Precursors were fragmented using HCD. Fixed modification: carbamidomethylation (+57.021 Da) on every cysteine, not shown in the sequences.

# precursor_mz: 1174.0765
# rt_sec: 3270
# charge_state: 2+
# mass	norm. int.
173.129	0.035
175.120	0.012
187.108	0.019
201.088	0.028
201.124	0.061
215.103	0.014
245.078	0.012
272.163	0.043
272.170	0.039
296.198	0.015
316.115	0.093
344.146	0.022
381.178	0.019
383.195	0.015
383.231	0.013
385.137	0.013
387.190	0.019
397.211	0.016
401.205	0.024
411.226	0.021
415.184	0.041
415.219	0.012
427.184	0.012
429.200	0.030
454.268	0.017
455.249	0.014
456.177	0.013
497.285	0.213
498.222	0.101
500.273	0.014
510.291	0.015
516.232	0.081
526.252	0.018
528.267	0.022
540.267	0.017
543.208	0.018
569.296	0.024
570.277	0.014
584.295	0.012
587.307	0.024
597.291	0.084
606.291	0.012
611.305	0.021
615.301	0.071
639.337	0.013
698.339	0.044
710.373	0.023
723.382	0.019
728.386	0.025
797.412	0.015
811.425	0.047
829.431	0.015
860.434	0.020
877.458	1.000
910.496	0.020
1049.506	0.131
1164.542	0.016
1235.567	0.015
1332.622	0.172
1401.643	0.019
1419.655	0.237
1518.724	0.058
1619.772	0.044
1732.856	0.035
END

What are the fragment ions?
175.120 = y(1) | 272.170 = y(2) | 497.285 = y(5) | 723.382 = y(7) | 877.458 = y(9) | 1049.506 = y(11) | 1164.542 = y(12) | 1235.567 = y(13) | 1332.622 = y(14) | 1419.655 = y(15) | 1518.724 = y(16) | 1619.772 = y(17) | 1732.856 = y(18) | 201.124 = b(2) | 272.163 = b(3) | 401.205 = b(4) | 516.232 = b(5) | 615.301 = b(6) | 728.386 = b(7) | 829.431 = b(8) | 860.434 = y(9)-NH3 | 1401.643 = y(15)-H2O | 383.195 = b(4)-H2O | 498.222 = b(5)-H2O | 597.291 = b(6)-H2O | 710.373 = b(7)-H2O | 811.425 = b(8)-H2O | 910.496 = b(9)-H2O | 173.129 = a(2) | 587.307 = a(6) | 187.108 = int. VS | 201.088 = int. AE | 215.103 = int. DV | 245.078 = int. ED | 316.115 = int. AED | 344.146 = int. EDV | 381.178 = int. PGPE | 385.137 = int. DGDP | 415.184 = int. AEDV | 429.200 = int. LAED | 456.177 = int. PADGD

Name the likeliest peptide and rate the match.
SLAEDVLTVSPADGDPGPEPGAPR
Match confidence: confident, 99%

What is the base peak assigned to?
The peak at m/z 877.458 comes from y(9), that is, the last 9 residues (PGPEPGAPR), charge 1+.

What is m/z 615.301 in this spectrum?
Assignment for m/z 615.301: b(6), i.e. the first 6 residues (SLAEDV), charge 1+.

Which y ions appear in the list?
y1, y2, y5, y7, y9, y11, y12, y13, y14, y15, y16, y17 and y18.